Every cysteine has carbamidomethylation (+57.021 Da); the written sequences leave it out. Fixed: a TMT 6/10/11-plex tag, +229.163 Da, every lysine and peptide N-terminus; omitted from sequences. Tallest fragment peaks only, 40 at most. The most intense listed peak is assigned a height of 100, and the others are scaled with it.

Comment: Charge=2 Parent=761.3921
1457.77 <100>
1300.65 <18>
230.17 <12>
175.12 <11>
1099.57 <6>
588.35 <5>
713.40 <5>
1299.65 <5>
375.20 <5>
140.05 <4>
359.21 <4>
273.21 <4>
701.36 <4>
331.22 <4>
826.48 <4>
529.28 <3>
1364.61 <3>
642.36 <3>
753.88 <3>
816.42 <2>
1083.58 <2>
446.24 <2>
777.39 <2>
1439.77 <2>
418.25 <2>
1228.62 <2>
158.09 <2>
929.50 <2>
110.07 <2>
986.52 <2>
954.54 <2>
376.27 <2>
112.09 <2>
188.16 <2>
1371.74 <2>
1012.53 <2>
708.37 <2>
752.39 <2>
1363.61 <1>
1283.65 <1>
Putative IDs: {"ESM(ox)IALQEAER": "high"}
Bonds covered: 7 of 10
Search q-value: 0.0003
Protein match: Laminin subunit beta-1 (NEMVEDRAFT_v1g187372, A7S9X8)
Protein positions: 1654-1664
Organism: Nematostella vectensis
Precursor neutral mass: 1520.770 Da
Interpreted peaks: {"112.09": "imm. R-NH3", "158.09": "y1-NH3", "175.12": "y1", "230.17": "cleaved tag", "331.22": "a1", "359.21": "b1", "375.20": "y3", "418.25": "a2", "446.24": "b2", "529.28": "b3-CH4SO", "642.36": "b4-CH4SO", "713.40": "b5-CH4SO", "752.39": "p-H2O++", "777.39": "b5", "816.42": "y7", "826.48": "b6-CH4SO", "929.50": "y8", "954.54": "b7-CH4SO", "1012.53": "y9-CH4SO", "1083.58": "b8-CH4SO", "1099.57": "y10-CH4SO", "1283.65": "b10-CH4SO"}

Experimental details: Species: Nematostella vectensis. Digested with trypsin. For these measurements the instrument was Q Exactive.